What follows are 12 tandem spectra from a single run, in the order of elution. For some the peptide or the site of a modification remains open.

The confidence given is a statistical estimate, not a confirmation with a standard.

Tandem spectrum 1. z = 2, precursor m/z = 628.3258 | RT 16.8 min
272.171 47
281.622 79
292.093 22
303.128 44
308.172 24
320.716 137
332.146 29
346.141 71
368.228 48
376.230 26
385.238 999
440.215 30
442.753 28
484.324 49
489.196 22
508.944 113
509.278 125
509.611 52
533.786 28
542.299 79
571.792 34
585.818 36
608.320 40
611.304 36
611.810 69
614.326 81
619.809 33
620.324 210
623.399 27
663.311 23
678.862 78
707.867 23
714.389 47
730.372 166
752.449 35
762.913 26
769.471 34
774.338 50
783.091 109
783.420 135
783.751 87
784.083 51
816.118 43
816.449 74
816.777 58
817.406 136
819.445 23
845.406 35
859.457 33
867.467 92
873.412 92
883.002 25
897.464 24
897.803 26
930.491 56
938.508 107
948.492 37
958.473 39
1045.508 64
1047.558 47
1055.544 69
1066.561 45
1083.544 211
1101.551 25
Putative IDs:
1. AHVEAFVNAAAR (0.90)
Precursor mass error: -7.9 ppm | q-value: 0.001
Marked peaks: 308.172 is b3 | 619.809 is prec-NH3 2+ | 819.445 is y8 | 930.491 is y9-H2O | 948.492 is y9 | 1047.558 is y10

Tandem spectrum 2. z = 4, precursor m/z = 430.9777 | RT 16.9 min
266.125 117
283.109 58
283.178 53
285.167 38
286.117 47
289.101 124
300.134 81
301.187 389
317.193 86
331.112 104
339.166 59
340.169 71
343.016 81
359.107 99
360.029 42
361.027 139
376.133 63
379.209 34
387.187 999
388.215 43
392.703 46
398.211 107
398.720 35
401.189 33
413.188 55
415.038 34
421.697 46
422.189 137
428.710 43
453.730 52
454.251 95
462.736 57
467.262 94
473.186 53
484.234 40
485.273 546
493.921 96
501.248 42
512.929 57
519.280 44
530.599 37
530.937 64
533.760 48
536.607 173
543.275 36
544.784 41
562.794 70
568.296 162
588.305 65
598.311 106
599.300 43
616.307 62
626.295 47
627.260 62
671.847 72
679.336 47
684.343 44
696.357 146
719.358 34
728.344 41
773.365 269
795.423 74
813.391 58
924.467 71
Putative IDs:
1. LAGHFASLEVQNHAAR (0.99)
Precursor mass error: +0.7 ppm | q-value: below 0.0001
Marked peaks: 266.125 is internal-AGH | 317.193 is y3 | 340.169 is y6-NH3 2+ | 379.209 is b4 | 398.211 is y7 2+ | 453.730 is y8-H2O 2+ | 454.251 is y4 | 462.736 is y8 2+ | 493.921 is y13 3+ | 512.929 is y14 3+ | 519.280 is y9 2+ | 536.607 is y15 3+ | 562.794 is y10 2+ | 568.296 is y5 | 598.311 is y11 2+ | 671.847 is y12 2+ | 679.336 is y6-NH3 | 684.343 is b7 | 696.357 is y6 | 795.423 is y7 | 924.467 is y8

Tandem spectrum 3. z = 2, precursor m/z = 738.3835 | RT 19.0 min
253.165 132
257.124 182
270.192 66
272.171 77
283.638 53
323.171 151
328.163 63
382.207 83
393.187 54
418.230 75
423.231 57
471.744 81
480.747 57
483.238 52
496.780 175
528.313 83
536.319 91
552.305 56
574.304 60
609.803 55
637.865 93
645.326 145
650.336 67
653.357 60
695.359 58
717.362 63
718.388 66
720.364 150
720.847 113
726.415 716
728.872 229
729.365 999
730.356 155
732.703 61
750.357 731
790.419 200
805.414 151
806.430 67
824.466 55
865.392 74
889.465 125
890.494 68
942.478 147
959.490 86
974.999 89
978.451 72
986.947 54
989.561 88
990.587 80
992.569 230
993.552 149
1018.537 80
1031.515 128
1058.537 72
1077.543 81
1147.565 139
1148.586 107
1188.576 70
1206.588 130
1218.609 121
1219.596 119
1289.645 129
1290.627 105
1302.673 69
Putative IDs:
1. IREVLDGVSNSMR (0.99)
Precursor mass error: -2.5 ppm | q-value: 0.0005
Marked peaks: 253.165 is b2-NH3 | 270.192 is b2 | 382.207 is b3-NH3 | 393.187 is y3 | 726.415 is b6 | 750.357 is y7 | 865.392 is y8 | 978.451 is y9 | 1077.543 is y10 | 1188.576 is y11-H2O | 1206.588 is y11

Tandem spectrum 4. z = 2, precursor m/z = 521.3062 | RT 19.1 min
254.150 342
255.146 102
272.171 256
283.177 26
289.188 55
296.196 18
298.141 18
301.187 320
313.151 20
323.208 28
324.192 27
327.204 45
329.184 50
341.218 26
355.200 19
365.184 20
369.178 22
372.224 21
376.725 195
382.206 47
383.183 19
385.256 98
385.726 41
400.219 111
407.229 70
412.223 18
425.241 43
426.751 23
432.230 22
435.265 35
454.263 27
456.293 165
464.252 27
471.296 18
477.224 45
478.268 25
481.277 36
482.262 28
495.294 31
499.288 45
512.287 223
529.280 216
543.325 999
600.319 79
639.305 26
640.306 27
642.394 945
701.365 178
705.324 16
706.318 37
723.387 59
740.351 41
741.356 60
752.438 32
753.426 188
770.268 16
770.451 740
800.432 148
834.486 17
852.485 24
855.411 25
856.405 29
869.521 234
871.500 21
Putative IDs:
1. ATVQVSALPR (0.99)
Precursor mass error: +0.0 ppm | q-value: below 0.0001
Marked peaks: 254.150 is b3-H2O | 255.146 is y2-NH3 | 272.171 is y2 | 327.204 is internal-VQV | 329.184 is internal-TVQ | 372.224 is a4 | 376.725 is y7-H2O 2+ | 382.206 is b4-H2O | 385.256 is y3 | 385.726 is y7 2+ | 400.219 is b4 | 426.751 is y8-NH3 2+ | 435.265 is y8 2+ | 456.293 is y4 | 471.296 is a5 | 481.277 is b5-H2O | 482.262 is b5-NH3 | 499.288 is b5 | 543.325 is y5 | 642.394 is y6 | 869.521 is y8
Another precursor seems to contribute: QLVTAPMPGK [z=2] - 301.187 is y3 | 341.218 is b3 | 432.230 is y4 | 529.280 is y5 | 600.319 is y6 | 701.365 is y7 | 800.432 is y8

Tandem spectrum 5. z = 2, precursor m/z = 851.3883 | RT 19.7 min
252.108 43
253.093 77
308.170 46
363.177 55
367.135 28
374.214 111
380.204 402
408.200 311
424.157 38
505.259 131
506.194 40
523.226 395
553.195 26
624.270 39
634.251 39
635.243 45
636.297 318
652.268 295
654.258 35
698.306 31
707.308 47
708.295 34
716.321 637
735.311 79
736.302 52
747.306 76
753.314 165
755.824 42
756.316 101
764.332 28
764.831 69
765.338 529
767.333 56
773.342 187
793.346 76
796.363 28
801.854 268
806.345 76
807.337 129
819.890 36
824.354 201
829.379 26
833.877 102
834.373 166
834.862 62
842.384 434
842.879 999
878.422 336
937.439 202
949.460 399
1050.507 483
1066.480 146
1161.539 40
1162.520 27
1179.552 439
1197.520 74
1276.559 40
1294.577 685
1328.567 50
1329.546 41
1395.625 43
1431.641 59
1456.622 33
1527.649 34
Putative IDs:
1. VGNHDETAIEMMQAR (0.99)
Precursor mass error: +0.6 ppm | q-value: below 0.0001
Marked peaks: 252.108 is internal-NH | 253.093 is internal-HD | 367.135 is internal-NHD | 374.214 is y3 | 380.204 is a4 | 408.200 is b4 | 424.157 is internal-GNHD | 505.259 is y4 | 523.226 is b5 | 624.270 is a6 | 635.243 is b6-NH3 | 636.297 is y5 | 652.268 is b6 | 716.321 is y12 2+ | 735.311 is b7-H2O | 753.314 is b7 | 755.824 is b14-NH3 2+ | 764.332 is b14 2+ | 764.831 is y13-NH3 2+ | 765.338 is y6 | 773.342 is y13 2+ | 793.346 is y14-NH3 2+ | 796.363 is a8 | 801.854 is y14 2+ | 806.345 is b8-H2O | 824.354 is b8 | 842.384 is prec-H2O 2+ | 842.879 is prec-NH3 2+ | 878.422 is y7 | 937.439 is b9 | 949.460 is y8 | 1050.507 is y9 | 1066.480 is b10 | 1161.539 is y10-H2O | 1162.520 is y10-NH3 | 1179.552 is y10 | 1197.520 is b11 | 1276.559 is y11-H2O | 1294.577 is y11 | 1328.567 is b12 | 1431.641 is y12 | 1456.622 is b13 | 1527.649 is b14

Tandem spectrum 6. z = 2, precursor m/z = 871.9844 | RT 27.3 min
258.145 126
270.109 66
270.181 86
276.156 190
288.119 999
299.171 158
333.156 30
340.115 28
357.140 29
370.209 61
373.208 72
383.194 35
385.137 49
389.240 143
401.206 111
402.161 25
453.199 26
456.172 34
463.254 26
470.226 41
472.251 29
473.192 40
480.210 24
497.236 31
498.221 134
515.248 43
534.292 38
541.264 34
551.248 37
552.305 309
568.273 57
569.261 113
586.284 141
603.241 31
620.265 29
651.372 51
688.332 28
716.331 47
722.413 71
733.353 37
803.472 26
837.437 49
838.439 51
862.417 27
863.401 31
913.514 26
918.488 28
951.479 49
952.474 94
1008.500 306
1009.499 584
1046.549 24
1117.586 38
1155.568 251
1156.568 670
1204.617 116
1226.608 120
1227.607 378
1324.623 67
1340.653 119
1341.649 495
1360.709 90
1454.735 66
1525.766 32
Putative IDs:
1. GVLLGVSAQDGLVASQTK (0.90)
Precursor mass error: -1.8 ppm | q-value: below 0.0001
Marked peaks: 270.181 is b3 | 463.254 is y4 | 534.292 is y5 | 918.488 is y9 | 1046.549 is y10 | 1117.586 is y11 | 1204.617 is y12 | 1360.709 is y14
Another precursor seems to contribute: SEALNAFGNDAVYIEK [z=2] - 276.156 is y2 | 288.119 is b3 | 389.240 is y3 | 401.206 is b4 | 515.248 is b5 | 552.305 is y4 | 586.284 is b6 | 651.372 is y5 | 722.413 is y6 | 733.353 is b7 | 837.437 is y7 | 951.479 is y8 | 1008.500 is y9 | 1155.568 is y10 | 1226.608 is y11 | 1340.653 is y12

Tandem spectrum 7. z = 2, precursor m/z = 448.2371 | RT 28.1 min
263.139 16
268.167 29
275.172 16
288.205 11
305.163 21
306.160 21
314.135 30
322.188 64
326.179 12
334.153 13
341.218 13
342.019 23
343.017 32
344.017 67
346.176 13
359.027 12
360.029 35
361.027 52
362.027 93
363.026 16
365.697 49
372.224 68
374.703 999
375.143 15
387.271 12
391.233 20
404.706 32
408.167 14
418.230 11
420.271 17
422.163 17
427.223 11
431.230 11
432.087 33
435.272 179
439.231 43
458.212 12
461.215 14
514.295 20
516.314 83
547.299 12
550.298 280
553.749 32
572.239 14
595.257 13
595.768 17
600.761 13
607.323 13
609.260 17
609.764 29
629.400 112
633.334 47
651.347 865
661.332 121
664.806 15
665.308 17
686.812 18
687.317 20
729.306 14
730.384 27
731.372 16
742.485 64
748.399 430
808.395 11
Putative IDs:
1. FPTDLFR (0.99)
Precursor mass error: -0.3 ppm | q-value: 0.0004
Marked peaks: 305.163 is y2-NH3 | 314.135 is internal-PTD | 322.188 is y2 | 326.179 is y5 2+ | 346.176 is b3 | 365.697 is y6-H2O 2+ | 374.703 is y6 2+ | 435.272 is y3 | 439.231 is prec-H2O 2+ | 550.298 is y4 | 633.334 is y5-H2O | 651.347 is y5 | 730.384 is y6-H2O | 731.372 is y6-NH3 | 748.399 is y6

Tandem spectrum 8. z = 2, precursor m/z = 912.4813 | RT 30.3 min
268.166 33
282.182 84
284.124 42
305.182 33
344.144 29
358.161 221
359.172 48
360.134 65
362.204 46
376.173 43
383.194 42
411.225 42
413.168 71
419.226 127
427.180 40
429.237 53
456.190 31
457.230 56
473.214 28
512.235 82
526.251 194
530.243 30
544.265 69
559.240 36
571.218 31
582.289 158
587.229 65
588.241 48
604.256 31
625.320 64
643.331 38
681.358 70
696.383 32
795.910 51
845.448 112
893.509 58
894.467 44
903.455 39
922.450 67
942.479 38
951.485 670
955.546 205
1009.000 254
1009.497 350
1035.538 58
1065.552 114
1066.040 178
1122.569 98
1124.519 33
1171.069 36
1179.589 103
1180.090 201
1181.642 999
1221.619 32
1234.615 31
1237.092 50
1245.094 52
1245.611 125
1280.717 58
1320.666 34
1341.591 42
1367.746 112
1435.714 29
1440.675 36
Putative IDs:
1. IEDVSVPEPGEGELLLK (0.90)
Precursor mass error: -4.6 ppm | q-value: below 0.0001
Marked peaks: 284.124 is internal-EPG | 344.144 is internal-EDV | 358.161 is b3 | 413.168 is internal-EPGE | 429.237 is a4 | 457.230 is b4 | 526.251 is b5-H2O | 544.265 is b5 | 625.320 is b6-H2O | 643.331 is b6 | 955.546 is y9 | 1181.642 is y11 | 1280.717 is y12 | 1367.746 is y13

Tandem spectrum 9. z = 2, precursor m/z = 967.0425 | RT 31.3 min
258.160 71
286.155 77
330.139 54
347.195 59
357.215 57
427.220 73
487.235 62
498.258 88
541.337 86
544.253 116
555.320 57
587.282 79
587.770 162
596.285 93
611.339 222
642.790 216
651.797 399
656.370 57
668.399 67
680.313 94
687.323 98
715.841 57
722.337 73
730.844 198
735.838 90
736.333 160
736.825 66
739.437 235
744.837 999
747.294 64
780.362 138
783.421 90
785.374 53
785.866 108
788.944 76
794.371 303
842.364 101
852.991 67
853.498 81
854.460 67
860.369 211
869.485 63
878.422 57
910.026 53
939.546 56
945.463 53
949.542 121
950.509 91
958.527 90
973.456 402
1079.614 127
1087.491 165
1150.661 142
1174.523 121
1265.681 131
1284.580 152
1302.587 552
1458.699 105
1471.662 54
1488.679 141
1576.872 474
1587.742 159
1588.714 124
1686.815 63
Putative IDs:
1. DLKPTLDALPPAVQEAVR (0.90)
Precursor mass error: +1.3 ppm | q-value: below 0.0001
Marked peaks: 357.215 is b3 | 555.320 is b5 | 668.399 is b6 | 783.421 is b7 | 788.944 is y15 2+ | 852.991 is y16 2+ | 853.498 is y16 2+ 13C | 854.460 is b8 | 869.485 is y8 | 949.542 is b9-H2O | 950.509 is b9-NH3 | 958.527 is prec-NH3 2+ | 1079.614 is y10 | 1150.661 is y11 | 1265.681 is y12 | 1576.872 is y15

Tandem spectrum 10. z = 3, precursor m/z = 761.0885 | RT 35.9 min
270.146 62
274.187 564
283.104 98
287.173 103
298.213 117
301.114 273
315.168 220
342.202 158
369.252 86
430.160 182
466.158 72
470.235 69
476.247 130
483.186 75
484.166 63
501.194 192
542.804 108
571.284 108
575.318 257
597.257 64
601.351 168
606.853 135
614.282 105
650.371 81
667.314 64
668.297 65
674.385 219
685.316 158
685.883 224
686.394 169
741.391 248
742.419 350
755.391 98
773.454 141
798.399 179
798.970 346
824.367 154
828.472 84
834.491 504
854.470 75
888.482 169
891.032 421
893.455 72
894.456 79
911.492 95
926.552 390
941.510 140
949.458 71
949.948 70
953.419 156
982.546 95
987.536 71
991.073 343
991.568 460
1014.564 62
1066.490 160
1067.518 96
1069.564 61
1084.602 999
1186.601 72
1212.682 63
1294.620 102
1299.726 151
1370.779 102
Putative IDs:
1. DGQEALALLASKPVDVVVSDVR (0.99)
Precursor mass error: +4.9 ppm | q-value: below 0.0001
Marked peaks: 274.187 is y2 | 283.104 is b3-H2O | 287.173 is internal-ASK | 298.213 is internal-LAL | 301.114 is b3 | 369.252 is internal-ALAL | 430.160 is b4 | 476.247 is y4 | 483.186 is b5-H2O | 484.166 is b5-NH3 | 501.194 is b5 | 542.804 is y10 2+ | 575.318 is y5 | 597.257 is b6-NH3 | 606.853 is y11 2+ | 614.282 is b6 | 650.371 is y12 2+ | 667.314 is b7-H2O | 668.297 is b7-NH3 | 674.385 is y6 | 685.316 is b7 | 685.883 is y13 2+ | 742.419 is y14 2+ | 773.454 is y7 | 798.399 is b8 | 798.970 is y15 2+ | 834.491 is y16 2+ | 888.482 is y8 | 891.032 is y17 2+ | 894.456 is b9-NH3 | 911.492 is b9 | 926.552 is y18 2+ | 982.546 is y19-NH3 2+ | 987.536 is y9 | 991.073 is y19 2+ | 991.568 is y19 2+ 13C | 1069.564 is b11 | 1084.602 is y10 | 1212.682 is y11 | 1299.726 is y12 | 1370.779 is y13

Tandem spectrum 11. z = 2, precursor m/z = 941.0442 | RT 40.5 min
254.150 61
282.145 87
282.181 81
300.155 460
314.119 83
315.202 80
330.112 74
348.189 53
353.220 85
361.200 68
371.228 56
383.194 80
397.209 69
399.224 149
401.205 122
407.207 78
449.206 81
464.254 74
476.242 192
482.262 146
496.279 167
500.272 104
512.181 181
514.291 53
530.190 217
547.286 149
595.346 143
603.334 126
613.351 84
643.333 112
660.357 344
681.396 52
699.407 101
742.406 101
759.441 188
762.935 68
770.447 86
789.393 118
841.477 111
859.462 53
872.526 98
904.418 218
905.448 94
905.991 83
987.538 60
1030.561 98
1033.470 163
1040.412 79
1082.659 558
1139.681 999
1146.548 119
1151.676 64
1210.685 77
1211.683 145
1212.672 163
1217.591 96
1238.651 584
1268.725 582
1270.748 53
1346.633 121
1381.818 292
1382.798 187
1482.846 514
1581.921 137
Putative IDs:
1. EAVVTLEGPLLVLAGAGSGK (0.45)
2. EAVVTIEGPLLVLAGAGSGK (0.45)
Marked peaks (best match): 282.145 is b3-H2O | 300.155 is b3 | 348.189 is y4 | 371.228 is a4 | 397.209 is internal-LEGP | 399.224 is b4 | 401.205 is internal-TLEG | 476.242 is y6 | 482.262 is b5-H2O | 500.272 is b5 | 547.286 is y7 | 595.346 is b6-H2O | 613.351 is b6 | 643.333 is y8-NH3 | 660.357 is y8 | 742.406 is b7 | 759.441 is y9 | 872.526 is y10 | 1082.659 is y12 | 1139.681 is y13 | 1268.725 is y14 | 1381.818 is y15 | 1482.846 is y16 | 1581.921 is y17

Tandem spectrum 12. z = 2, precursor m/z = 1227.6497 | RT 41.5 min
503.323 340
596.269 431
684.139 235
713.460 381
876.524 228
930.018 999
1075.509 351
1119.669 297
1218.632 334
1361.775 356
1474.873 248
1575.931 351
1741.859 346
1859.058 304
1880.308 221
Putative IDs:
1. [-17.0265]-QIEQNPWTLLEDKYPIGSVIK (0.90)
Precursor mass error: +0.3 ppm | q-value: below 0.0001
Marked peaks: 503.323 is y5 | 596.269 is b5 | 713.460 is y7 | 876.524 is y8 | 930.018 is y16 2+ | 1361.775 is y12 | 1474.873 is y13 | 1575.931 is y14 | 1741.859 is b14 | 1859.058 is y16

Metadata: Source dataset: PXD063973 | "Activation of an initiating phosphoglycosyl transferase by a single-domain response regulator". organism=Myxococcus xanthus DK 1622. The sample: strain: DK1622 background; material: cells. Enzyme used for proteolysis: trypsin. Instrument = Orbitrap Exploris 480; fragmentation = HCD.